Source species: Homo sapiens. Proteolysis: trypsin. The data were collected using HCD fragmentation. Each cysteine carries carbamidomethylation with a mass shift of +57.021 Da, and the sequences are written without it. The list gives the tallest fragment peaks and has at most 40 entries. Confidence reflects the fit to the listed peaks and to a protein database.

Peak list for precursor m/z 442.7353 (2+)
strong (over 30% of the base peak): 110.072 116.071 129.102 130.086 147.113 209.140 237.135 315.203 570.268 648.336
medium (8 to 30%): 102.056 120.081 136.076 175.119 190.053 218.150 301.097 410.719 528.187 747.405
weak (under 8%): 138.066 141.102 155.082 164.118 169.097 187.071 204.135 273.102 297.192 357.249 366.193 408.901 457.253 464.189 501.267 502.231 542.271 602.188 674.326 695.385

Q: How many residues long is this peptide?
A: Peptide length = 8 residues.

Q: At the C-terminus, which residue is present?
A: Lysine, written K.

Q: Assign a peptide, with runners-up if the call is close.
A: HVFGQ[Deamidated]PAK, probability 0.99

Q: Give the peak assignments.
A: y1 (147.113); y2 (218.150); y3 (315.203); y5 (501.267); y6 (648.336); y7 (747.405); b2 (237.135); b5 (570.268); y1-H2O (129.102); y1-NH3 (130.086); y3-H2O (297.192); b3-H2O (366.193); a2 (209.140); a5 (542.271); int(PA-CO) (141.102); int(PA) (169.097); int(GQ[Deamidated]) (187.071); immonium H (110.072); immonium F (120.081)

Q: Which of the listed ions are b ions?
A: b2 and b5.

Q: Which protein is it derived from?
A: Coronin-1A (CORO1A, P31146), residues 13 to 20.

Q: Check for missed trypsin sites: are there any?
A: Missed cleavages: none.

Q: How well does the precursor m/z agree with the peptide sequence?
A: Theoretical m/z = 442.7349, thus error = +1.0 ppm.